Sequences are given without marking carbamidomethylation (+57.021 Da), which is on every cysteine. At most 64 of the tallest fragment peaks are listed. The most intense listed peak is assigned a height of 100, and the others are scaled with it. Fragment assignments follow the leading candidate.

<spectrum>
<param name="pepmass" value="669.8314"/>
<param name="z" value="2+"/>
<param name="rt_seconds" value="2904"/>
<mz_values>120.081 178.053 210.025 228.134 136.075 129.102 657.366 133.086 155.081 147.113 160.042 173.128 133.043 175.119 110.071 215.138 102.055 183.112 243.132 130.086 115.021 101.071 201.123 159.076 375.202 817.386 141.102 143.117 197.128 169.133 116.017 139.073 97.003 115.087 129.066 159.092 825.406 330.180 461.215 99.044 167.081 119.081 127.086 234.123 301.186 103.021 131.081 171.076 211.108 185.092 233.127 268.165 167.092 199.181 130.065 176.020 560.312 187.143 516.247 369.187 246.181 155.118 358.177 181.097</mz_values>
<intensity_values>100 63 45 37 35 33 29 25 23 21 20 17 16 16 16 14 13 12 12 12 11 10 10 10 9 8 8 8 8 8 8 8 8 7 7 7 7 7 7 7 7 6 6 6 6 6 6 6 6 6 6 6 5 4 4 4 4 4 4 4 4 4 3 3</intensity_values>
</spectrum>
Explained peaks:
175.12  y1
560.31  y6
657.37  y7
228.13  b2
375.20  b3
211.11  b2-17
358.18  b3-17
120.08  immonium F
133.04  immonium C(cam)
Best match: INFFCPGSALGR, probability 0.99
Calculated monoisotopic mass: 1337.6550 Da; Precursor mass error: -5.1 ppm; Backbone bonds with an ion: 5 of 11; Measured neutral mass: 1337.648 Da

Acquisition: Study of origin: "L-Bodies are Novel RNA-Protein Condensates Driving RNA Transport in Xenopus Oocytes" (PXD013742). Sample: Xenopus laevis. The study isolates L-bodies, RNA-protein condensates involved in RNA localization in Xenopus oocytes, and characterizes their proteome. Cross-linked stage II oocyte lysate was separated by size-exclusion chromatography, and void-volume fraction pools were immunoprecipitated with antibodies against an hnRNP protein or Staufen, or with control IgG, for LC-MS/MS. Experimental condition: material: oocyte lysate, cross-linked, size-exclusion void-volume fractions; time: stage II oocyte; treatment: control IgG immunoprecipitation. Proteins were digested with trypsin. Acquisition instrument: Q Exactive.